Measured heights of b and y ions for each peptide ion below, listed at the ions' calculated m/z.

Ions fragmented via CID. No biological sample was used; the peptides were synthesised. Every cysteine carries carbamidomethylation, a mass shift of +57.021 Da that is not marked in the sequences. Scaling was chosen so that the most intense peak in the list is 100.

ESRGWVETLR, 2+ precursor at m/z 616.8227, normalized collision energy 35
552.301 = 100 (y9 2+)
389.251 = 13 (y3)
860.462 = 13 (y7)
844.395 = 12 (b7)
518.293 = 6 (y4)
1058.526 = 6 (b9)
715.352 = 4 (b6)
945.442 = 3 (b8)
373.183 = 3 (b3)
803.441 = 2 (y6)
508.785 = 2 (y8 2+)
430.204 = 1 (b4)
288.203 = 1 (y2)
175.119 = 1 (y1)
473.225 = 1 (b8 2+)
529.767 = 1 (b9 2+)
402.224 = 1 (y6 2+)
1103.596 = 1 (y9)
309.184 = 1 (y5 2+)
1016.564 = 1 (y8)
217.082 = 1 (b2)
358.180 = 1 (b6 2+)

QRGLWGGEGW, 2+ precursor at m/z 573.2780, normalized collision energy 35
941.459 = 100 (b9)
205.097 = 77 (y1)
471.233 = 69 (b9 2+)
641.352 = 66 (b5)
505.204 = 64 (y5)
884.437 = 55 (b8)
262.119 = 50 (y2)
455.272 = 49 (b4)
691.283 = 40 (y6)
448.183 = 27 (y4)
698.373 = 25 (b6)
755.395 = 16 (b7)
442.722 = 12 (b8 2+)
861.389 = 12 (y8)
285.167 = 12 (b2)
391.161 = 10 (y3)
342.188 = 8 (b3)
509.249 = 6 (y9 2+)
804.367 = 3 (y7)
1017.490 = 3 (y9)
378.201 = 1 (b7 2+)

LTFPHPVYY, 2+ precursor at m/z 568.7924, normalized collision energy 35
922.446 = 100 (y7)
775.377 = 55 (y6)
955.504 = 49 (b8)
792.440 = 36 (b7)
461.727 = 35 (y7 2+)
345.145 = 32 (y2)
541.266 = 31 (y4)
215.139 = 24 (b2)
596.319 = 21 (b5)
478.255 = 21 (b8 2+)
182.081 = 14 (y1)
1023.493 = 10 (y8)
678.325 = 9 (y5)
512.250 = 3 (y8 2+)
362.207 = 1 (b3)
459.260 = 1 (b4)
388.192 = 1 (y6 2+)
396.724 = 1 (b7 2+)
693.372 = 1 (b6)
444.213 = 1 (y3)
347.190 = 1 (b6 2+)

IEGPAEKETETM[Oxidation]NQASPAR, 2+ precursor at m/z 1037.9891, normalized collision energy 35
916.926 = 100 (y17 2+)
1350.595 = 28 (y12)
991.463 = 27 (y9)
1221.553 = 23 (y11)
1478.690 = 20 (y13)
888.415 = 13 (y16 2+)
430.241 = 12 (y4)
1084.516 = 12 (b10)
743.379 = 11 (y7)
343.209 = 11 (y3)
1120.505 = 10 (y10)
854.425 = 10 (b8)
597.288 = 8 (b6)
890.415 = 7 (y8)
501.278 = 6 (y5)
955.473 = 6 (b9)
725.383 = 6 (b7)
1332.599 = 6 (b12)
981.447 = 5 (y18 2+)
1645.737 = 5 (b15)
739.849 = 4 (y13 2+)
804.370 = 4 (y14 2+)
629.337 = 4 (y6)
1732.769 = 4 (b16)
1185.563 = 3 (b11)
1607.733 = 3 (y14)
1446.642 = 3 (b13)
611.280 = 1 (y11 2+)
866.888 = 1 (b16 2+)
1574.700 = 1 (b14)
1900.859 = 1 (b18)
468.245 = 1 (b5)
1832.844 = 1 (y17)
950.933 = 1 (b18 2+)
839.889 = 1 (y15 2+)
1678.770 = 1 (y15)
675.801 = 1 (y12 2+)
823.372 = 1 (b15 2+)
593.285 = 1 (b11 2+)
496.235 = 1 (y9 2+)
397.208 = 1 (b4)
478.240 = 1 (b9 2+)
666.803 = 1 (b12 2+)
915.415 = 1 (b17 2+)

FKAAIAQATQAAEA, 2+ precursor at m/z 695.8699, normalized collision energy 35
651.346 = 100 (b13 2+)
531.329 = 53 (b5)
1172.642 = 53 (b12)
860.411 = 45 (y9)
730.425 = 36 (b7)
602.366 = 35 (b6)
1101.605 = 28 (b11)
586.825 = 27 (b12 2+)
801.462 = 25 (b8)
1030.568 = 25 (b10)
789.374 = 22 (y8)
661.315 = 18 (y7)
902.509 = 17 (b9)
590.278 = 13 (y6)
551.306 = 13 (b11 2+)
973.495 = 11 (y10)
489.230 = 10 (y5)
418.245 = 8 (b4)
276.171 = 7 (b2)
1115.569 = 7 (y12)
1044.532 = 6 (y11)
361.172 = 6 (y4)
290.135 = 5 (y3)
219.098 = 5 (y2)
347.208 = 3 (b3)
515.788 = 3 (b10 2+)
622.336 = 2 (y13 2+)
451.758 = 1 (b9 2+)
401.235 = 1 (b8 2+)
1301.685 = 1 (b13)

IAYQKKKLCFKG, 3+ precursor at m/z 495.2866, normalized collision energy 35
650.366 = 100 (y10 2+)
685.884 = 78 (y11 2+)
640.863 = 6 (b10 2+)
624.317 = 5 (y5)
185.128 = 5 (b2)
430.771 = 5 (b7 2+)
440.757 = 4 (y7 2+)
476.250 = 4 (b4)
376.710 = 4 (y6 2+)
568.834 = 4 (y9 2+)
504.805 = 3 (y8 2+)
511.233 = 2 (y4)
752.412 = 2 (y6)
732.440 = 2 (b6)
487.313 = 2 (b8 2+)
704.910 = 1 (b11 2+)
880.507 = 1 (y7)
351.203 = 1 (y3)
1008.602 = 1 (y8)
204.134 = 1 (y2)
567.329 = 1 (b9 2+)
348.192 = 1 (b3)
860.535 = 1 (b7)
366.724 = 1 (b6 2+)
312.662 = 1 (y5 2+)
256.120 = 1 (y4 2+)
973.619 = 1 (b8)
1136.661 = 1 (y9)
176.105 = 1 (y3 2+)
1133.650 = 1 (b9)
1280.718 = 1 (b10)

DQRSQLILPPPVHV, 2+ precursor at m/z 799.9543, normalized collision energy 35
954.537 = 100 (b8)
645.372 = 86 (y6)
742.441 = 74 (y13 2+)
741.415 = 30 (b13 2+)
841.453 = 18 (b7)
1344.763 = 17 (b12)
758.456 = 16 (y7)
548.319 = 11 (y5)
1051.589 = 8 (b9)
600.361 = 5 (y11 2+)
255.145 = 5 (y2)
451.266 = 4 (y4)
728.369 = 2 (b6)
574.825 = 2 (b10 2+)
526.298 = 2 (b9 2+)
615.284 = 2 (b5)
1148.642 = 2 (b10)
678.411 = 1 (y12 2+)
623.351 = 1 (b11 2+)
984.624 = 1 (y9)
672.885 = 1 (b12 2+)
871.540 = 1 (y8)
1199.715 = 1 (y11)
400.194 = 1 (b3)
1112.683 = 1 (y10)
487.226 = 1 (b4)
354.214 = 1 (y3)
477.772 = 1 (b8 2+)
1245.695 = 1 (b11)
436.274 = 1 (y8 2+)
244.093 = 1 (b2)
1355.816 = 1 (y12)
1481.822 = 1 (b13)
421.230 = 1 (b7 2+)

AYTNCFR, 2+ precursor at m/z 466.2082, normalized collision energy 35
697.309 = 100 (y5)
235.108 = 28 (b2)
596.261 = 17 (y4)
336.155 = 11 (b3)
349.158 = 11 (y5 2+)
322.187 = 7 (y2)
430.690 = 7 (y6 2+)
482.218 = 6 (y3)
175.119 = 3 (y1)
610.229 = 3 (b5)
757.297 = 2 (b6)
450.198 = 2 (b4)
860.372 = 1 (y6)
298.634 = 1 (y4 2+)

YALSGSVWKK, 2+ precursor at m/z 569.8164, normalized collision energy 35
791.441 = 100 (y7)
452.766 = 90 (y8 2+)
904.525 = 71 (y8)
704.409 = 53 (y6)
235.108 = 46 (b2)
488.285 = 33 (y9 2+)
348.192 = 10 (b3)
461.287 = 10 (y3)
647.388 = 9 (y5)
435.224 = 8 (b4)
992.520 = 7 (b9)
975.562 = 7 (y9)
275.208 = 6 (y2)
864.425 = 6 (b8)
396.224 = 4 (y7 2+)
678.346 = 3 (b7)
492.245 = 2 (b5)
352.708 = 1 (y6 2+)
579.277 = 1 (b6)
324.197 = 1 (y5 2+)

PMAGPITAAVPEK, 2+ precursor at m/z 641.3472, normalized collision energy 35
1053.594 = 100 (y11)
373.208 = 77 (y3)
909.486 = 69 (b10)
925.535 = 46 (y9)
982.557 = 45 (y10)
229.101 = 19 (b2)
715.398 = 17 (y7)
614.351 = 14 (y6)
300.138 = 12 (b3)
810.418 = 12 (b9)
357.159 = 12 (b4)
472.277 = 10 (y4)
567.296 = 8 (b6)
592.821 = 7 (y12 2+)
1184.634 = 7 (y12)
543.314 = 7 (y5)
668.344 = 6 (b7)
1135.582 = 5 (b12)
739.381 = 4 (b8)
454.212 = 3 (b5)
358.203 = 2 (y7 2+)
491.782 = 2 (y10 2+)
276.155 = 2 (y2)
828.483 = 1 (y8)
1006.539 = 1 (b11)
463.271 = 1 (y9 2+)
527.301 = 1 (y11 2+)
307.679 = 1 (y6 2+)

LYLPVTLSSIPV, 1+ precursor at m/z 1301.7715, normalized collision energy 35
1087.640 = 100 (b10)
974.556 = 22 (b9)
800.492 = 5 (b7)
887.524 = 4 (b8)
687.408 = 2 (b6)
1025.624 = 2 (y10)
912.540 = 2 (y9)
586.360 = 1 (b5)
1184.693 = 1 (b11)
615.371 = 1 (y6)
716.419 = 1 (y7)
502.287 = 1 (y5)
390.239 = 1 (b3)
1188.688 = 1 (y11)
415.255 = 1 (y4)
815.487 = 1 (y8)
487.292 = 1 (b4)